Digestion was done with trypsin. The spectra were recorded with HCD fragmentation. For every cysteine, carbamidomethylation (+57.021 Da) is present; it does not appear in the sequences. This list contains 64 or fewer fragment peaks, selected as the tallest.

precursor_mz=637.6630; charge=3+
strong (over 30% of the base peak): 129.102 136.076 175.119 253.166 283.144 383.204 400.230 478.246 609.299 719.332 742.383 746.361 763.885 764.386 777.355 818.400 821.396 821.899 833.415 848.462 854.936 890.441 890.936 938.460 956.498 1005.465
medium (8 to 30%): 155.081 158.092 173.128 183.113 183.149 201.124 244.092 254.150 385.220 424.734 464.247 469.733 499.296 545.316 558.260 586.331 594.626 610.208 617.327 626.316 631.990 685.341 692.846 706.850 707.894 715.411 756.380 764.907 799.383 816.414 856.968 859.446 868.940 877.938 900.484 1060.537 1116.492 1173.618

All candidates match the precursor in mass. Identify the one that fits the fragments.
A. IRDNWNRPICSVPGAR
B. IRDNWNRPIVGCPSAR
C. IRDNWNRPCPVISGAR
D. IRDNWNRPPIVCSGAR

The peptide is IRDNWNRPICSVPGAR (A). The b and y ion matches total 17 for A, 13 for B, 12 for C and 12 for D.

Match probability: 99%
Fragment annotation: y1 175.12, y9 956.50, y4 400.23, y13(2+) 13C 764.39, y14(2+) 13C 821.90, y14(2+) 821.40, b7(2+) 478.25, y15-17(2+) 890.94, y7 746.36, b14(2+) 833.42, y13(2+) 763.89, y4-17 383.20, b2-17 253.17, y15-18(2+) 890.44, b7-17 938.46, y6 586.33, precursor-17(3+) 631.99, b12(2+) 756.38, b15(2+) 868.94, b11(2+) 706.85, b5 685.34, b3 385.22, y1-17 158.09, b7-17(2+) 469.73, b6 799.38, int VPG 254.15, int PG 155.08, y5 499.30, y8 859.45